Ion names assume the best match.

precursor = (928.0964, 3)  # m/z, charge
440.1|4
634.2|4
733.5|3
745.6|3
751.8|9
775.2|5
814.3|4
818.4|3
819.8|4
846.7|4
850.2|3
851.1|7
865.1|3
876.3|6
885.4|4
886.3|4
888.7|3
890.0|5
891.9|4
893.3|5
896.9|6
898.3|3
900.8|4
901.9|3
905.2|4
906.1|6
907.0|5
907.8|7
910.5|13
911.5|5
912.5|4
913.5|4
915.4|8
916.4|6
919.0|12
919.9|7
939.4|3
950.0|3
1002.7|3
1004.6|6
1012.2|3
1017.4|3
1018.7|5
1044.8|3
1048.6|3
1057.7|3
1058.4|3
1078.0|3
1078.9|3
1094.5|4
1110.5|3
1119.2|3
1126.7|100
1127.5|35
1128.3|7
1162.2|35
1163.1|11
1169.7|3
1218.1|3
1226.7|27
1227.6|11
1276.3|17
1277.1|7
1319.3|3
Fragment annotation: y18^2+ 919.0, y21^2+ 1078.0, y22^2+ 1126.7, y23^2+ 1162.2, y24^2+ 1226.7, y25^2+ 1276.3
Proposed peptides:
1. AC(+57.02)VEAPM(+15.99)GNPIC(+57.02)SLHDQGAGGNGNVLK | 90%
Calculated monoisotopic mass: 2781.2633 Da; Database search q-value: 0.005; Protein match: Phosphoribosylformylglycinamidine synthase (PFAS, F7DW21); Position in protein: 558-584; Taxon: Equus caballus; Measured neutral mass: 2781.267 Da; Residues whose order the peaks leave open: A1-C2, M7-N9, P10-K27

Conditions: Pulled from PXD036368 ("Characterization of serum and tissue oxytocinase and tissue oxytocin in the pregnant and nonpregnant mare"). Source species: Equus caballus. Tissue homogenized in RIPA buffer, SDS-PAGE, gel bands excised, in-gel trypsin digestion; nanoLC on PepMap C18 with a 60 min gradient, Orbitrap Fusion positive mode, DDA with CID ion-trap MS/MS. The sample was digested using trypsin. The instrument was Orbitrap Fusion. The fragment scans are low resolution (about ±0.5 m/z).